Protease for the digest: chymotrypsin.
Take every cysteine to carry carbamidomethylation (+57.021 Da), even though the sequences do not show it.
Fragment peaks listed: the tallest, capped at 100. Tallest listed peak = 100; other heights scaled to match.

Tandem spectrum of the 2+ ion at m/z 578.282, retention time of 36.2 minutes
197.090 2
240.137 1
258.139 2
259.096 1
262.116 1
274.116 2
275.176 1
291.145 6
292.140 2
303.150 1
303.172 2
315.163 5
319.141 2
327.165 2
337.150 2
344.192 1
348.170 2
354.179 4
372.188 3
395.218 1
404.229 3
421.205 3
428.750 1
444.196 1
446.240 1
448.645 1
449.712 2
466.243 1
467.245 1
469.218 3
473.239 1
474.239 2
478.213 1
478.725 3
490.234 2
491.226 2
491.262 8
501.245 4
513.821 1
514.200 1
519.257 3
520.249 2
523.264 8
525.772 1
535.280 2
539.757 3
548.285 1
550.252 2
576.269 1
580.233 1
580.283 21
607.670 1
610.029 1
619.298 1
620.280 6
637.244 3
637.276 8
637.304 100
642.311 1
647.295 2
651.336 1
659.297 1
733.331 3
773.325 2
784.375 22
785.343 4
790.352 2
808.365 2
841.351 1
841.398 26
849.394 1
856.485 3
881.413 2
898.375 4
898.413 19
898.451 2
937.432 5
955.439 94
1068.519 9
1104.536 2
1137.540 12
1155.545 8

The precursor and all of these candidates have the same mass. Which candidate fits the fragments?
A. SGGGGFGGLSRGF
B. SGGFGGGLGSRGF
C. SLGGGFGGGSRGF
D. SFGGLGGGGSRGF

SLGGGFGGGSRGF, option C.

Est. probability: 99%
Peak identities:
466.243 y4
523.264 y5
580.283 y6
637.304 y7
784.375 y8
841.398 y9
421.205 y9^2
898.413 y10
449.712 y10^2
955.439 y11
478.213 y11^2
1068.519 y12
315.163 b4
372.188 b5
519.257 b6
576.269 b7
619.298 y7-H2O
620.280 y7-NH3
937.432 y11-H2O
469.218 y11-H2O^2
240.137 b3-H2O
354.179 b5-H2O
501.245 b6-H2O
344.192 a5
491.262 a6
548.285 a7
319.141 int(GGGF)